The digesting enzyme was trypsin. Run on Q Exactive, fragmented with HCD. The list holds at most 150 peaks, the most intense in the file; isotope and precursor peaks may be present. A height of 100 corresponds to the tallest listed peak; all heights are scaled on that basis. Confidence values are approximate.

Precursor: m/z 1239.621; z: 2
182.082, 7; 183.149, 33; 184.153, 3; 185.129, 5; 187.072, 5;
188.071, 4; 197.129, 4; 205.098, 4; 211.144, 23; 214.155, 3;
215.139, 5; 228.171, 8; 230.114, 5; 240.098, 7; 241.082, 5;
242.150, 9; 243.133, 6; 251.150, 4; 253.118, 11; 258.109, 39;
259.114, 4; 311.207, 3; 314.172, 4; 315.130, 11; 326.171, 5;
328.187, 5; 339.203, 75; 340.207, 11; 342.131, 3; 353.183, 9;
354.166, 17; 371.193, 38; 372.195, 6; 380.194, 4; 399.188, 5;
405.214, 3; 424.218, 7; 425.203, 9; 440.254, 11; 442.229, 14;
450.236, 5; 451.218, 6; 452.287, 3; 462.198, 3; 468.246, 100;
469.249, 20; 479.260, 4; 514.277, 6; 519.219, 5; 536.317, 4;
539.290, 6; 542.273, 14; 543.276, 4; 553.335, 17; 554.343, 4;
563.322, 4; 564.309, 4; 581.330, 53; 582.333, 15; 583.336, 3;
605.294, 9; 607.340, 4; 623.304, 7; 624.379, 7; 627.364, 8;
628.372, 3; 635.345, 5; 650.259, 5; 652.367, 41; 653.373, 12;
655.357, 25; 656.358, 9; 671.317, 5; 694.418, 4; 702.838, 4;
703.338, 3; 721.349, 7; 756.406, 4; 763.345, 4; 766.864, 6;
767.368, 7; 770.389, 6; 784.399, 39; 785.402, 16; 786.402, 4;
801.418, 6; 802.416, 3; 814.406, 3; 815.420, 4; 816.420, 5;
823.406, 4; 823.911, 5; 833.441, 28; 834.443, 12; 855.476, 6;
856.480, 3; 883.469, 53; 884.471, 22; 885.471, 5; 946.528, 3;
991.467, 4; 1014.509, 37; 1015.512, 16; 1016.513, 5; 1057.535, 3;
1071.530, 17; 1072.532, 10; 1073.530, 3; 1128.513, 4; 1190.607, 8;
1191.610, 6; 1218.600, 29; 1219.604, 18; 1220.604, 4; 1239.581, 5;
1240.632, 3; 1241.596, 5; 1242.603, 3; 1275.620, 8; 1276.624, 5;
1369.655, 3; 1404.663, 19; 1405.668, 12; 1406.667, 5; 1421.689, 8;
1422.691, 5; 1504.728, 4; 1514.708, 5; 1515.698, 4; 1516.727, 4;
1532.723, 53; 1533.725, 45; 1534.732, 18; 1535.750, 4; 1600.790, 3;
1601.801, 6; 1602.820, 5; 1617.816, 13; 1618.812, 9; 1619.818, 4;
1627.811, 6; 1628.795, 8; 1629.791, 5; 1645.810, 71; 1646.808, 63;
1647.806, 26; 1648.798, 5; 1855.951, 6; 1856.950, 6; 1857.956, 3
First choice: LYQHLEVMGFGEQIPIQELAY
Confidence: 99%
Not ruled out: none close
PTMs: none; Calculated monoisotopic mass: 2477.2301 Da; Neutral mass: 2477.227 Da
Ions assigned:
182.082,y1
253.118,y2
623.304,y5
833.441,y7
946.528,y8
405.214,b3
542.273,b4
655.357,b5
784.399,b6
883.469,b7
1014.509,b8
1071.530,b9
1218.600,b10
1275.620,b11
1404.663,b12
702.838,b12^2
1532.723,b13
766.864,b13^2
1645.810,b14
823.406,b14^2
1855.951,b16
605.294,y5-H2O
816.420,y7-NH3
767.368,b6-NH3
1514.708,b13-H2O
814.406,b14-H2O^2
514.277,a4
627.364,a5
756.406,a6
855.476,a7
1190.607,a10
1504.728,a13
1617.816,a14
314.172,internal ELA
315.130,internal GEQ
339.203,internal QIP
353.183,internal EQI-H2O
371.193,internal EQI
380.194,internal HLE
442.229,internal QELA
452.287,internal QIPI
462.198,internal FGEQ
468.246,internal EQIP
479.260,internal HLEV
581.330,internal PIQEL
652.367,internal PIQELA
340.207,internal QIP+i
372.195,internal EQI+i
469.249,internal EQIP+i
543.276,b4+i
582.333,internal PIQEL+i
583.336,internal PIQEL+2i
628.372,a5+i
653.373,internal PIQELA+i
656.358,b5+i
703.338,b12^2+i
785.402,b6+i
786.402,b6+2i
823.911,b14^2+i
834.443,y7+i
856.480,a7+i
884.471,b7+i
885.471,b7+2i
1015.512,b8+i
1016.513,b8+2i
1072.532,b9+i
1073.530,b9+2i
1191.610,a10+i
1219.604,b10+i
1220.604,b10+2i
1276.624,b11+i
1405.668,b12+i
1406.667,b12+2i
1533.725,b13+i
1534.732,b13+2i
1618.812,a14+i
1619.818,a14+2i
1646.808,b14+i
1647.806,b14+2i
1648.798,b14+3i
1856.950,b16+i
1857.956,b16+2i